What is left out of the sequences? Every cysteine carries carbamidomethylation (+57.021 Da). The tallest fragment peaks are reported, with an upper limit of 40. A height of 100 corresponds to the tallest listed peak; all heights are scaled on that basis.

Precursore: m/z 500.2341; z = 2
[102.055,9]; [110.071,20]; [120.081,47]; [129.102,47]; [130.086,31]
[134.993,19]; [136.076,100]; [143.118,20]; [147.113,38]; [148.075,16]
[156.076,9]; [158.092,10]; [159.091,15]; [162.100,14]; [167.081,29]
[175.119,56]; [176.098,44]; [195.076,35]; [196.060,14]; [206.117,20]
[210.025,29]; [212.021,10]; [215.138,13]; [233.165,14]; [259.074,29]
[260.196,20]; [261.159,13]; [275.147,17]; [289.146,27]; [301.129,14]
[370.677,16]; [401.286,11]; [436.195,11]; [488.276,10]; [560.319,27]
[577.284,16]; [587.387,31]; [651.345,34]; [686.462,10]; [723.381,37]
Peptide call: EM(+15.99)YGGWLK
Conf.: 0.99
Chemical formula: C46H66N10O13S; Theoretical neutral mass: 998.4532 Da; Mass error: +0.5 ppm; Order taken from the database: E1-M2, G4-W6
Annotated peaks: 102.06 is a1, 129.10 is y1-H2O, 130.09 is y1-NH3, 136.08 is imm(Y), 147.11 is y1, 159.09 is imm(W), 259.07 is b2-H2O, 260.20 is y2, 301.13 is internal GGW, 560.32 is y5, 723.38 is y6

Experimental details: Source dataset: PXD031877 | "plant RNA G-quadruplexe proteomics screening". Derived from Arabidopsis thaliana. Experimental condition: material: 7-day-old seedling lysate. Protein cleavage by trypsin. Acquisition was done on Q Exactive HF-X.